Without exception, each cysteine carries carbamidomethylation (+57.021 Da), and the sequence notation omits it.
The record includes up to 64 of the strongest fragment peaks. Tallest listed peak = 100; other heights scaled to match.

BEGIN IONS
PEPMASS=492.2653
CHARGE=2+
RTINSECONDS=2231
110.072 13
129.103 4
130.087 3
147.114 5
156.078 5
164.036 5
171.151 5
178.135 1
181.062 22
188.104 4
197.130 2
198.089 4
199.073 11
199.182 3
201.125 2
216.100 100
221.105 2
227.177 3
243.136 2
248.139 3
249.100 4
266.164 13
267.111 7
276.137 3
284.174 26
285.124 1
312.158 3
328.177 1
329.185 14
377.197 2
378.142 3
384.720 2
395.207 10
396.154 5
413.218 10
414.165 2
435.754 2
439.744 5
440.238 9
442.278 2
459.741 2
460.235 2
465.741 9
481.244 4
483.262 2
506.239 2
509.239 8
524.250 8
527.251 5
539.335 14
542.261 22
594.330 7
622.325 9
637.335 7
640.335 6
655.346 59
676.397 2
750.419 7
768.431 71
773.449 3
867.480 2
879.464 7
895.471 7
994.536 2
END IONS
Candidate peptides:
1. SQILEEHK 99%
Precursor error: +7.8 ppm; Protein: SH3 domain-binding protein 5-like (SH3BP5L, Q7L8J4); Position in protein: 233-240; Taxon: Homo sapiens; Order not shown by the fragments: S1-Q2
Peak assignments: 147.114 is y1 +K, 284.174 is y2 +H, 413.218 is y3 +E, 542.261 is y4 +E, 655.346 is y5 +L, 328.177 is y5^2+, 768.431 is y6 +I, 384.720 is y6^2+, 216.100 is b2 +SQ, 329.185 is b3 +I, 129.103 is y1-18, 130.087 is y1-17, 266.164 is y2-18, 395.207 is y3-18, 524.250 is y4-18, 637.335 is y5-18, 750.419 is y6-18, 879.464 is y7-17, 439.744 is y7-18^2+, 440.238 is y7-17^2+, 198.089 is b2-18, 199.073 is b2-17, 312.158 is b3-17, 188.104 is a2, 483.262 is precursor-18^2+, 199.182 is int IL-28, 227.177 is int IL, 243.136 is int LE, 249.100 is int EH-18, 267.111 is int EH, 378.142 is int EEH-18, 396.154 is int EEH, 509.239 is int LEEH, 110.072 is immonium H

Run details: In terms of species, the sample is from Homo sapiens. The spectra were recorded with HCD fragmentation.